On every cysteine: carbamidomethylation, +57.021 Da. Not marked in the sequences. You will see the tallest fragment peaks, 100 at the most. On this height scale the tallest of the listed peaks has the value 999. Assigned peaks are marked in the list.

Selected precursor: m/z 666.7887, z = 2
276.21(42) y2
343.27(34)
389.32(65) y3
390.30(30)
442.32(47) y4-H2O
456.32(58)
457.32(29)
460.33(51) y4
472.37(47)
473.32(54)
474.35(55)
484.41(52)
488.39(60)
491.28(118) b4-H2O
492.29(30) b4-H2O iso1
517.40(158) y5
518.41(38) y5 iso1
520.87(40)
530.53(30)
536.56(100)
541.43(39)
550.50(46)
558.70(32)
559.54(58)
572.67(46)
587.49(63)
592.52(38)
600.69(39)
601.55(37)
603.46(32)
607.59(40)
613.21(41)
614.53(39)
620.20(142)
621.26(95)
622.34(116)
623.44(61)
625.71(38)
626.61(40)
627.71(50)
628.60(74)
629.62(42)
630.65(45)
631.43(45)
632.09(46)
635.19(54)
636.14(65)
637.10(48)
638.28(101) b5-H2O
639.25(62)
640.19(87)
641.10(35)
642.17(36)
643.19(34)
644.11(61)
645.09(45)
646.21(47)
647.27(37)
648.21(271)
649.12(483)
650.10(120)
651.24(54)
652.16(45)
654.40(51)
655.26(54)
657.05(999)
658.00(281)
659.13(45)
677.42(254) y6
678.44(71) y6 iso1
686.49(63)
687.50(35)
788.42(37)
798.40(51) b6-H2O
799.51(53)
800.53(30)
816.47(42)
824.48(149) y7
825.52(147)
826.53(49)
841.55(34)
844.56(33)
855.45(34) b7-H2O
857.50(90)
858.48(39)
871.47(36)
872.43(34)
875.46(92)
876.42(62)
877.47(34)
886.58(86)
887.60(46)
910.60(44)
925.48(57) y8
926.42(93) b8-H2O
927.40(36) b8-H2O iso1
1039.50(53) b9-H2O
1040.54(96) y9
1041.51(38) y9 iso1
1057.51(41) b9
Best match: EYDTFCGAIEK [secure]
Chemical formula: C58H85N13O21S; Mass error: -5.6 ppm; Share of listed intensity explained: 21%; Bond coverage: 8 of 10; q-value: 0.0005; Neutral mass: 1331.563 Da; Order not shown by the fragments: E1-Y2, E10-K11

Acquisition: Digested with trypsin. Spectrometer: LTQ Orbitrap Velos. Low-resolution MS/MS; allow 0.5 m/z on fragment masses.